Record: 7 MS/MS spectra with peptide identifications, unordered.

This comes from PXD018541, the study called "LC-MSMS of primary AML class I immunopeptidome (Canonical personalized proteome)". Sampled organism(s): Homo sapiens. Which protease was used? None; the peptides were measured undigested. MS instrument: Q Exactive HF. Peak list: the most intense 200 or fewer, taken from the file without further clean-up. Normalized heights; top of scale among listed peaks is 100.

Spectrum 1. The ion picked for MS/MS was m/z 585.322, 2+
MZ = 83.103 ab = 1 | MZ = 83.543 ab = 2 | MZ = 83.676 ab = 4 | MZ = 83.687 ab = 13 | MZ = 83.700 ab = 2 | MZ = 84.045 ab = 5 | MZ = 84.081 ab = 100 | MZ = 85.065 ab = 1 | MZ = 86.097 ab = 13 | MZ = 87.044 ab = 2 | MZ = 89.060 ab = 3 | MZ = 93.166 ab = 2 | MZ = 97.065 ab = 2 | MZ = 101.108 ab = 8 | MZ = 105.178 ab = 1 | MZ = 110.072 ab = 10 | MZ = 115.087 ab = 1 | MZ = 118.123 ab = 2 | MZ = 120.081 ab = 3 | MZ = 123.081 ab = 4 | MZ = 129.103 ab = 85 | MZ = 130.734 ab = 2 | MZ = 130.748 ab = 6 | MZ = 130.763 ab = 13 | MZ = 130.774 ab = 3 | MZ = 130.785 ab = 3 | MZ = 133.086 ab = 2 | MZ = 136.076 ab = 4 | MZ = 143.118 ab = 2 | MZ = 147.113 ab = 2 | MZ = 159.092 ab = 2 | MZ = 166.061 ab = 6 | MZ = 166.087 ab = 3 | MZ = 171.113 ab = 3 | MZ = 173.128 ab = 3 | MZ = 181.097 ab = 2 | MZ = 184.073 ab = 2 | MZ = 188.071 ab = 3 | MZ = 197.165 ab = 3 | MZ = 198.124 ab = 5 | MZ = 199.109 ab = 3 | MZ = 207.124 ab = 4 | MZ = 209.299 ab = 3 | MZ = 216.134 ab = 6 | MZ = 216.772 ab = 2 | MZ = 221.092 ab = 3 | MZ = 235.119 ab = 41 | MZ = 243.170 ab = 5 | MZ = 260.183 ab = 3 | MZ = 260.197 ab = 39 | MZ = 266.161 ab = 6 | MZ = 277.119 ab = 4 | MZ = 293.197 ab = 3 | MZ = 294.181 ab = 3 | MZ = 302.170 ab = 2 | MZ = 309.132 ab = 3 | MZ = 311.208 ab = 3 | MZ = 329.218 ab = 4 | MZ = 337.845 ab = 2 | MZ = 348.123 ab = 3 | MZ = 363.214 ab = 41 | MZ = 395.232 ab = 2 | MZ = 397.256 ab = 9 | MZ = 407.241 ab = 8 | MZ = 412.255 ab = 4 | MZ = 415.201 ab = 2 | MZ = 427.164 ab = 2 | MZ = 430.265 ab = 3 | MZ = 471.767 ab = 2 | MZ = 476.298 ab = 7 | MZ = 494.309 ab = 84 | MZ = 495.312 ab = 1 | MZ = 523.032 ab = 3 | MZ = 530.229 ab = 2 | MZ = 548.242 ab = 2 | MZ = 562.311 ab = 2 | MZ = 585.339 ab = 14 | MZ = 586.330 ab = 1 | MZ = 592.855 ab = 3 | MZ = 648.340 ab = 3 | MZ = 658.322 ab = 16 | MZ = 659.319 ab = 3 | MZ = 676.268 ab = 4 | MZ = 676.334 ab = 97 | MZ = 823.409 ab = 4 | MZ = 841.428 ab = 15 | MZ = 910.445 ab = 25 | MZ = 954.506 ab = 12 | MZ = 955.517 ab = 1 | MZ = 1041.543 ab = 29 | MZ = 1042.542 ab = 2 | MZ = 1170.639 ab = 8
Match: KSLTMDPHKL (confident, 99%)
Modified residues: none
Bonds covered: 7 of 9
Taxon: Homo sapiens
Stretches of unproven order: M5-D6, K9-L10
Fragment annotation:
mz,ion
260.197,y2
397.256,y3
494.309,y4
841.428,y7
954.506,y8
1041.543,y9
216.134,b2
329.218,b3
430.265,b4
676.334,b6
910.445,b8
243.170,y2-NH3
476.298,y4-H2O
823.409,y7-H2O
198.124,b2-H2O
199.109,b2-NH3
311.208,b3-H2O
412.255,b4-H2O
658.322,b6-H2O
101.108,a1
648.340,a6
207.124,internal PH-CO
235.119,internal PH
266.161,internal HK
302.170,internal SLT
348.123,internal TMD
363.214,internal PHK
84.081,imm K-NH3
86.097,imm L/I
110.072,imm H
495.312,y4 iso1
955.517,y8 iso1
1042.542,y9 iso1

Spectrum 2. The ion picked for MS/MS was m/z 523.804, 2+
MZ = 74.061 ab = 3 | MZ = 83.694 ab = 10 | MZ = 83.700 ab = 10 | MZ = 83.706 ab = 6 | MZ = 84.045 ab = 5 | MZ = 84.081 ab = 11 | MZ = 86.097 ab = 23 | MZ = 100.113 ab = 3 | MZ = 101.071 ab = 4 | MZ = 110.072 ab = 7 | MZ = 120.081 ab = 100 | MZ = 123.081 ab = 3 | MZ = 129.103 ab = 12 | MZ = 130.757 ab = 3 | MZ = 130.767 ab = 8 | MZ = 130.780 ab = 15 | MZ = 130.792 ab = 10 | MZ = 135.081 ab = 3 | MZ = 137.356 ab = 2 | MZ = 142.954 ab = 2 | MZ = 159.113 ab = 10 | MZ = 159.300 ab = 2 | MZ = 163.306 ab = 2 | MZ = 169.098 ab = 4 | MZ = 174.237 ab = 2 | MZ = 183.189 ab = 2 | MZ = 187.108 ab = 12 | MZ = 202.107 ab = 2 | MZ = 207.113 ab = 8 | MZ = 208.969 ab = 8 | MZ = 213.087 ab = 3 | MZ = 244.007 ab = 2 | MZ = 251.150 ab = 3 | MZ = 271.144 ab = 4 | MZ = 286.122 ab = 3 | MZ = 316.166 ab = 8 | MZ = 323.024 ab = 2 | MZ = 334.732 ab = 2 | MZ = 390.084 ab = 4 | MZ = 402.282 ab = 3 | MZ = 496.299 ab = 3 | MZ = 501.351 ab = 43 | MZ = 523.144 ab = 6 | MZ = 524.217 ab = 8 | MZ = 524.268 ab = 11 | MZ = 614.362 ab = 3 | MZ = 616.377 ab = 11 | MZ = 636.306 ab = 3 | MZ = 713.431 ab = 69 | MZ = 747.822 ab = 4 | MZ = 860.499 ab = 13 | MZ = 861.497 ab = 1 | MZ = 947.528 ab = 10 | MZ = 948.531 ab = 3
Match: VSFPDVRKV (confident, 99%)
Modified residues: none
Bonds covered: 6 of 8
Taxon: Homo sapiens
Stretches of unproven order: R7-V9
Fragment annotation:
mz,ion
402.282,y3
501.351,y4
616.377,y5
713.431,y6
860.499,y7
947.528,y8
187.108,b2
169.098,b2-H2O
316.166,b3-H2O
159.113,a2
213.087,internal PD
84.081,imm K-NH3
120.081,imm F
861.497,y7 iso1
948.531,y8 iso1

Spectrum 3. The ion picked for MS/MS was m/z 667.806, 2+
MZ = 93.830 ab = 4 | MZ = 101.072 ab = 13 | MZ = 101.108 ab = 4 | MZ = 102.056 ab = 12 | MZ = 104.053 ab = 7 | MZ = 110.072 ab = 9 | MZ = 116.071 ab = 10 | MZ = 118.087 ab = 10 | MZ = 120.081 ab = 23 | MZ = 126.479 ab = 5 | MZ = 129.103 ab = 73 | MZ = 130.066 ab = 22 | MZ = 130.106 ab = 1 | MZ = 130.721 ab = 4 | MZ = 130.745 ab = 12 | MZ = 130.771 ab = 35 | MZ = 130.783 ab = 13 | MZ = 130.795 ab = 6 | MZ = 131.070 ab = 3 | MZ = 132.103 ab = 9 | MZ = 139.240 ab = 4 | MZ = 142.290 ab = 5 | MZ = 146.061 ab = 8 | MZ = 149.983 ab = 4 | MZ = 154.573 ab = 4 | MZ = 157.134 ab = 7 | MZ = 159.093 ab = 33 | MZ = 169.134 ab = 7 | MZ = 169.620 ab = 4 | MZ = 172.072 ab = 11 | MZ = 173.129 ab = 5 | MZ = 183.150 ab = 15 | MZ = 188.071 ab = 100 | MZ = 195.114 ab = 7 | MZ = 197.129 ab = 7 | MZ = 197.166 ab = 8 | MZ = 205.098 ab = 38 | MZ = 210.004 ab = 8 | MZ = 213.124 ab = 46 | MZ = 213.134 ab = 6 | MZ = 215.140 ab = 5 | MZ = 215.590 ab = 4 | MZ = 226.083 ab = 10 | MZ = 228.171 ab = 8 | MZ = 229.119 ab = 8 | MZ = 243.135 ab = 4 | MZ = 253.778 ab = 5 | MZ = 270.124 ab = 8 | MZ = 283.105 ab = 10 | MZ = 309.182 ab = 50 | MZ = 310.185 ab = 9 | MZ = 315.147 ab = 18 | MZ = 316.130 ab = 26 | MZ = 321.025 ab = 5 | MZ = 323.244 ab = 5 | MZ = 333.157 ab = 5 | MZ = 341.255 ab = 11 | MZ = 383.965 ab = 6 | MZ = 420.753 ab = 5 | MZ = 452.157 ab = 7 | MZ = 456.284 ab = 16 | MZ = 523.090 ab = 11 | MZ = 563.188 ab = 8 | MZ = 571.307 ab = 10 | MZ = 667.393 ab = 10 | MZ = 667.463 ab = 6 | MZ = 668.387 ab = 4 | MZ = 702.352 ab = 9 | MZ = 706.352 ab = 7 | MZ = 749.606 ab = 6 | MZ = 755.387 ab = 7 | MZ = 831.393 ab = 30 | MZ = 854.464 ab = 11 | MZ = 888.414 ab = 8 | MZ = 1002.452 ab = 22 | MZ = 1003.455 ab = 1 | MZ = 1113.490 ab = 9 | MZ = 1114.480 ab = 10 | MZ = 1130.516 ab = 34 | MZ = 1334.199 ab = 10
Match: KVLDDMEGNQW (confident, 99%)
Modified residues: none
Bonds covered: 9 of 10
Taxon: Homo sapiens
Stretches of unproven order: K1-V2
Fragment annotation:
mz,ion
205.098,y1
333.157,y2
228.171,b2
341.255,b3
456.284,b4
571.307,b5
702.352,b6
831.393,b7
888.414,b8
1002.452,b9
1130.516,b10
315.147,y2-H2O
316.130,y2-NH3
323.244,b3-H2O
1113.490,b10-NH3
101.108,a1
101.072,imm Q
102.056,imm E
104.053,imm M
159.093,imm W
1003.455,b9 iso1

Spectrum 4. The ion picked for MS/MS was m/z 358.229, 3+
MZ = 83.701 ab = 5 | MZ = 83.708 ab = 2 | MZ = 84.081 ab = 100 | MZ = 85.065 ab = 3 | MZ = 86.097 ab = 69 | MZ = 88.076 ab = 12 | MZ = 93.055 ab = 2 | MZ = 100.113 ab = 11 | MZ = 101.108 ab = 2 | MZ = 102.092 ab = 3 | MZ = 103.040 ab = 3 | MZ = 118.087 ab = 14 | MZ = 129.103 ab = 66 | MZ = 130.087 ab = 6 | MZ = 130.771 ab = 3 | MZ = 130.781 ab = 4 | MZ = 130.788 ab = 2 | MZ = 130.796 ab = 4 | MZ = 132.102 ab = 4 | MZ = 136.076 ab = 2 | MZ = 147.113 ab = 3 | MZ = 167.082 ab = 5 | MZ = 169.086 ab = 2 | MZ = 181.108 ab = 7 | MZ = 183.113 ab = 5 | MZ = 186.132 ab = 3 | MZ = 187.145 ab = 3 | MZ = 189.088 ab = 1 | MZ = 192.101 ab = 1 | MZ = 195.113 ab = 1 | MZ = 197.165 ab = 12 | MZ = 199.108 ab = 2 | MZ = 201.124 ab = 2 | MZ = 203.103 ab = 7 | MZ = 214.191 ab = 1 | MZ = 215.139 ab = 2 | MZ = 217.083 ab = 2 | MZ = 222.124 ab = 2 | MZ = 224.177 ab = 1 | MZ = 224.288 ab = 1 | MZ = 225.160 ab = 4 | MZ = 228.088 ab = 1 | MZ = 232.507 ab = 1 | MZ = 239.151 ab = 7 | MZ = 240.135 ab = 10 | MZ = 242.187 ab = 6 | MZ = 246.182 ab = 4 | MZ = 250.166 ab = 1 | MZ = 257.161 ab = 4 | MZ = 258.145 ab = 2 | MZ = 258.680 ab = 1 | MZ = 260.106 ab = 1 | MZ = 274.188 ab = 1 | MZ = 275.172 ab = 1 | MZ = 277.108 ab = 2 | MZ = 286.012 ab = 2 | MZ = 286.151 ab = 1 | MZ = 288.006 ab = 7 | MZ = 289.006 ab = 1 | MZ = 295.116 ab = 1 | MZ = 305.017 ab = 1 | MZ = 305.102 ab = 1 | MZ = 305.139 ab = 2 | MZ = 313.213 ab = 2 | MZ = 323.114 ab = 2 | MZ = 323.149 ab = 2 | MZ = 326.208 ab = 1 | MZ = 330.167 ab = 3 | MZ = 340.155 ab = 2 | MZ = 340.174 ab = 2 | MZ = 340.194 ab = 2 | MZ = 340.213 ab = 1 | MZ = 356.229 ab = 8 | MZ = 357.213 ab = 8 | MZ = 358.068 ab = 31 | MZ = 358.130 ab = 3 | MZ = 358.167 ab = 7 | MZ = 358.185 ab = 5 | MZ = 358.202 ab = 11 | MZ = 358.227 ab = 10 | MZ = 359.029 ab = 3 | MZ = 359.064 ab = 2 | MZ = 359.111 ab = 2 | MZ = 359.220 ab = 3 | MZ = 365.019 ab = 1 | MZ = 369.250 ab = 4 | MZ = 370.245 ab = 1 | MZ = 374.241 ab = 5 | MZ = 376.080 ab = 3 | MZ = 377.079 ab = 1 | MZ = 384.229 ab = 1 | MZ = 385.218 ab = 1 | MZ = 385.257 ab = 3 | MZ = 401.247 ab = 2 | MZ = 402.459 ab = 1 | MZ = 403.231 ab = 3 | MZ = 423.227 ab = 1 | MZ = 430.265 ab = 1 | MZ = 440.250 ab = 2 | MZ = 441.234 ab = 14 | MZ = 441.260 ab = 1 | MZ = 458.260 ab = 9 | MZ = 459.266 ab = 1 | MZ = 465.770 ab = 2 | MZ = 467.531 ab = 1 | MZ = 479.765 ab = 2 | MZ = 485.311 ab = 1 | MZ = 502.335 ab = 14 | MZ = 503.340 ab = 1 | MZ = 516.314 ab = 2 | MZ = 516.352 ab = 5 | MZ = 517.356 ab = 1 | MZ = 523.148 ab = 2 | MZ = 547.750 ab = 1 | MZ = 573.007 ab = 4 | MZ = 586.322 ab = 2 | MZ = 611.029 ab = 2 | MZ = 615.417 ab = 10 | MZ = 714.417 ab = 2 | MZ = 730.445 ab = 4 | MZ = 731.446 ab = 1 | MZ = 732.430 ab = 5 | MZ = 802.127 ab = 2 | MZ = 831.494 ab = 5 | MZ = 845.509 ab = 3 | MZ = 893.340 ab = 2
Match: KITDLKQKV (confident, 99%)
Modified residues: none
Bonds covered: 7 of 8
Taxon: Homo sapiens
Stretches of unproven order: K1-I2
Fragment annotation:
mz,ion
118.087,y1
246.182,y2
374.241,y3
502.335,y4
615.417,y5
730.445,y6
831.494,y7
242.187,b2
458.260,b4
356.229,y3-H2O
485.311,y4-NH3
224.177,b2-H2O
225.160,b2-NH3
326.208,b3-NH3
440.250,b4-H2O
441.234,b4-NH3
101.108,a1
214.191,a2
430.265,a4
358.227,precursor 3+
330.167,internal ITD
357.213,internal DLK
370.245,internal LKQ
385.257,internal KQK
84.081,imm K-NH3
86.097,imm L/I
459.266,b4 iso1
503.340,y4 iso1
731.446,y6 iso1

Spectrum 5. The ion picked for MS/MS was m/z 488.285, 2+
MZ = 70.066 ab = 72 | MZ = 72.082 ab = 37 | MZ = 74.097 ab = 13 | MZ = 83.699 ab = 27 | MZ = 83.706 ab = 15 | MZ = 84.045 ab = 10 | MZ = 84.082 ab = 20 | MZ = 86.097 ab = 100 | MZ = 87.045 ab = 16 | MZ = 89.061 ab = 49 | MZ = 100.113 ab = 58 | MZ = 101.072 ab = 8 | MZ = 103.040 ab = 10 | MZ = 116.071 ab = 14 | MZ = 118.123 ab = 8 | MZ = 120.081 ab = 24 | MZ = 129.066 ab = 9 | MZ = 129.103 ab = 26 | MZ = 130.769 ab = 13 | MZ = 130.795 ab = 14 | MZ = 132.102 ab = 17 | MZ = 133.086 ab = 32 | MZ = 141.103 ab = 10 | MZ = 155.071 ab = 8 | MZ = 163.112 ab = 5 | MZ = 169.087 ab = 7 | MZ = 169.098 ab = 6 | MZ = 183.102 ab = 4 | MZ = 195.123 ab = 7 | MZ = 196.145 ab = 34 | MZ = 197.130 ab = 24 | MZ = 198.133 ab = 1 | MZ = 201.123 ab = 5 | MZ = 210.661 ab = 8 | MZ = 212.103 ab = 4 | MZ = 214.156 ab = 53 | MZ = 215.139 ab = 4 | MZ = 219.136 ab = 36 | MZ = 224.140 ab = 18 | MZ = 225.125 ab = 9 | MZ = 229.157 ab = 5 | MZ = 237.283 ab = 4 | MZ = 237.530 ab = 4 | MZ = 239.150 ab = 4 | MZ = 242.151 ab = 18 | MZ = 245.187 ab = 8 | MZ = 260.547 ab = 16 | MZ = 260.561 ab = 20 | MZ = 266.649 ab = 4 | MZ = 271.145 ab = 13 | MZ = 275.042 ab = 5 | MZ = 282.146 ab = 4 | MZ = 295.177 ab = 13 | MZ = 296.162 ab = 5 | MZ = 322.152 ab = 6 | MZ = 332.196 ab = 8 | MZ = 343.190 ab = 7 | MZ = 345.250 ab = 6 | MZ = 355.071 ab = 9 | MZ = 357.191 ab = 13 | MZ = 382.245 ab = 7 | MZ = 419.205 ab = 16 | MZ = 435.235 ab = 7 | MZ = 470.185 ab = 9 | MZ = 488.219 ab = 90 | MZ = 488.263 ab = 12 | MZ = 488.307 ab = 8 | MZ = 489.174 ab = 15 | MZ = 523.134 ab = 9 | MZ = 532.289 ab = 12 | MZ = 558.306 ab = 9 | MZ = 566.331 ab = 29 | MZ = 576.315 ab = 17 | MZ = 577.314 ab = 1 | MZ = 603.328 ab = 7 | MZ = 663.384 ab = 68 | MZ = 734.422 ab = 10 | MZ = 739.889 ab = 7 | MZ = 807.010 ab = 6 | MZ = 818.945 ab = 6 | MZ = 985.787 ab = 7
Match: QIAPPSHLI (confident, 99%)
Modified residues: none
Bonds covered: 6 of 8
Taxon: Homo sapiens
Stretches of unproven order: Q1-I2, P5-S6
Fragment annotation:
mz,ion
132.102,y1
245.187,y2
382.245,y3
566.331,y5
663.384,y6
332.196,y6 2+
734.422,y7
242.151,b2
224.140,b2-H2O
225.125,b2-NH3
295.177,b3-H2O
296.162,b3-NH3
576.315,b6-H2O
357.191,b7-H2O 2+
101.072,a1
214.156,a2
282.146,internal PPS
322.152,internal PSH
419.205,internal PPSH
435.235,internal PSHL
532.289,internal PPSHL
70.066,imm P
84.045,imm Q-NH3
86.097,imm L/I
577.314,b6-H2O iso1

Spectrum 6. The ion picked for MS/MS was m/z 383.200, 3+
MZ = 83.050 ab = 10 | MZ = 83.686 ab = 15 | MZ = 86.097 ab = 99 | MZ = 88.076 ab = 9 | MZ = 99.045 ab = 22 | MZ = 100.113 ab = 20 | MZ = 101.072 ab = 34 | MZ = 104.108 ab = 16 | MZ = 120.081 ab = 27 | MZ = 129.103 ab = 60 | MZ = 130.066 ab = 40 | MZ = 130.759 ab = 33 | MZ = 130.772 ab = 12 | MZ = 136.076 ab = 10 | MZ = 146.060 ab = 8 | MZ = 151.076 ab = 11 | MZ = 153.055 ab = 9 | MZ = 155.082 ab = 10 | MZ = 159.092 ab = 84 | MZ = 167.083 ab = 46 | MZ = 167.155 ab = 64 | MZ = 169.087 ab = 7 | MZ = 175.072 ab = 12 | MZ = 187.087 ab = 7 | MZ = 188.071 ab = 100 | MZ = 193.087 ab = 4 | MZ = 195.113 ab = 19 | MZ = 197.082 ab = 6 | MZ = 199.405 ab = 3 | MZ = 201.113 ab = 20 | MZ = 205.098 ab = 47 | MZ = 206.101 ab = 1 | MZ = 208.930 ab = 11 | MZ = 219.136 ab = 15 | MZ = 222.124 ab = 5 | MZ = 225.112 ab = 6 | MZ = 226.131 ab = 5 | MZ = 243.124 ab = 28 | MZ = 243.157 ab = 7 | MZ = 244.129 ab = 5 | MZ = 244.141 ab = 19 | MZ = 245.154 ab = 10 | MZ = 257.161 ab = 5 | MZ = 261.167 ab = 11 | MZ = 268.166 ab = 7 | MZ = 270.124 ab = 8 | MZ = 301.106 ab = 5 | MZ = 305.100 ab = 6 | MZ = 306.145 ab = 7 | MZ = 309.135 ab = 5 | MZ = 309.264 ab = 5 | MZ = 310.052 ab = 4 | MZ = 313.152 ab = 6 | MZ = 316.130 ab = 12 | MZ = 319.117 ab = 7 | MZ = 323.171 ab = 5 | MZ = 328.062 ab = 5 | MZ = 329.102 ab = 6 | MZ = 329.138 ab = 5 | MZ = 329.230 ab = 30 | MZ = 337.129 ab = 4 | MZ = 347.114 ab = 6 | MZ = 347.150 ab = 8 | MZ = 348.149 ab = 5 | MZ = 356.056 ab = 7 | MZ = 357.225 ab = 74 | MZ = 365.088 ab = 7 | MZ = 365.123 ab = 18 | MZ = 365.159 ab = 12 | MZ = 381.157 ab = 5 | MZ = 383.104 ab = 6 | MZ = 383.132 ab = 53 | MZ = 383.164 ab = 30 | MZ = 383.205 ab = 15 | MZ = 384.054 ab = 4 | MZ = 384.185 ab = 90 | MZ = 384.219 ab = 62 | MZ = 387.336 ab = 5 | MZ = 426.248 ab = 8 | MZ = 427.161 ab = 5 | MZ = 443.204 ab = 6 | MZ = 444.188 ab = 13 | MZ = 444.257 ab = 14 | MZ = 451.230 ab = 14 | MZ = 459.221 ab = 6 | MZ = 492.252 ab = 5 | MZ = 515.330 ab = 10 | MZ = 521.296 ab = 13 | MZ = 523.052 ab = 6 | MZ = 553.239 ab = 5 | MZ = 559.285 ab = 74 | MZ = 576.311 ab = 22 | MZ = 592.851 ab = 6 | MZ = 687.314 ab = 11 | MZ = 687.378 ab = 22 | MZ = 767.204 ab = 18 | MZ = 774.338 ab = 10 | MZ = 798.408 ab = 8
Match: RSISDKQQW (confident, 99%)
Modified residues: none
Bonds covered: 6 of 8
Taxon: Homo sapiens
Stretches of unproven order: R1-S2
Fragment annotation:
mz,ion
205.098,y1
244.141,b2
357.225,b3
444.257,b4
559.285,b5
687.378,b6
187.087,y1-H2O
316.130,y2-NH3
443.204,y3-H2O
444.188,y3-NH3
687.314,y5-NH3
774.338,y6-NH3
226.131,b2-H2O
426.248,b4-H2O
798.408,b7-NH3
329.230,a3
459.221,internal SDKQ
86.097,imm L/I
101.072,imm Q
159.092,imm W
206.101,y1 iso1

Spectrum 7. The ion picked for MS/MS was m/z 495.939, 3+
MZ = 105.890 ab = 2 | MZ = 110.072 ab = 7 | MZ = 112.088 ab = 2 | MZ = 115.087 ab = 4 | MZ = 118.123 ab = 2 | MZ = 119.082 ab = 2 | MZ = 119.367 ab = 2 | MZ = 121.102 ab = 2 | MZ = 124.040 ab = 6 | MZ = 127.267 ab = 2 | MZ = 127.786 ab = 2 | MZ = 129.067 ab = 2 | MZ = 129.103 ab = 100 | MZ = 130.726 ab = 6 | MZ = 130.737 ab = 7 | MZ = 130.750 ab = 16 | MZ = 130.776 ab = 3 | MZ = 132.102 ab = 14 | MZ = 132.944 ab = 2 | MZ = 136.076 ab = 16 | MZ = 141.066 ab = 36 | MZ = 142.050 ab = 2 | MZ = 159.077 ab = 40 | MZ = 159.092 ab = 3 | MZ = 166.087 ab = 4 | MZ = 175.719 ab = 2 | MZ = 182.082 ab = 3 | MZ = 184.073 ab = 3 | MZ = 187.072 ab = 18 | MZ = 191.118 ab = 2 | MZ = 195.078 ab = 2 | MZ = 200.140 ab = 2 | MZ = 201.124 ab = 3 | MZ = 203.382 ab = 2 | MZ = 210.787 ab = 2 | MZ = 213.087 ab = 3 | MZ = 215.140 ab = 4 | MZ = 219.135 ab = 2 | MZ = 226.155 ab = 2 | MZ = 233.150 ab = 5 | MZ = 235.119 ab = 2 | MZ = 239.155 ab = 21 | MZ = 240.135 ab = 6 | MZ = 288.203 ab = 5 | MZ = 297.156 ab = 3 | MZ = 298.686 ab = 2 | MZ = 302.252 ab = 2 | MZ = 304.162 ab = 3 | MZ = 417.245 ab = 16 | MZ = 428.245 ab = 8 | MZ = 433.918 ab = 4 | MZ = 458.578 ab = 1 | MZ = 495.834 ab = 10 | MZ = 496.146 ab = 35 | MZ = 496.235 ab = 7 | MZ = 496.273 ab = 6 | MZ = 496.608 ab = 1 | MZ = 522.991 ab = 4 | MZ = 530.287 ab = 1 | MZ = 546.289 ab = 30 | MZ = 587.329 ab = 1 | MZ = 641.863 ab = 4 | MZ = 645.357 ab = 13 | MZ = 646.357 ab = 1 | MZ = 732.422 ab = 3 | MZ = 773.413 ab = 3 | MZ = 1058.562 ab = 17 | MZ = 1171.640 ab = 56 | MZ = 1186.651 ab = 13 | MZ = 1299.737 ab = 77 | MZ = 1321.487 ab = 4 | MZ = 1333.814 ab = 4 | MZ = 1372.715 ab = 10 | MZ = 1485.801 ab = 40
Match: GEKLREQVEERL (confident, 99%)
Modified residues: none
Bonds covered: 9 of 11
Taxon: Homo sapiens
Stretches of unproven order: G1-E2, R5-E6
Fragment annotation:
mz,ion
132.102,y1
288.203,y2
417.245,y3
546.289,y4
645.357,y5
773.413,y6
1058.562,y8
1171.640,y9
1299.737,y10
433.918,y10 3+
187.072,b2
428.245,b4
641.863,y10-NH3 2+
297.156,b3-H2O
159.077,a2
1485.801,precursor
112.088,imm R-NH3
646.357,y5 iso1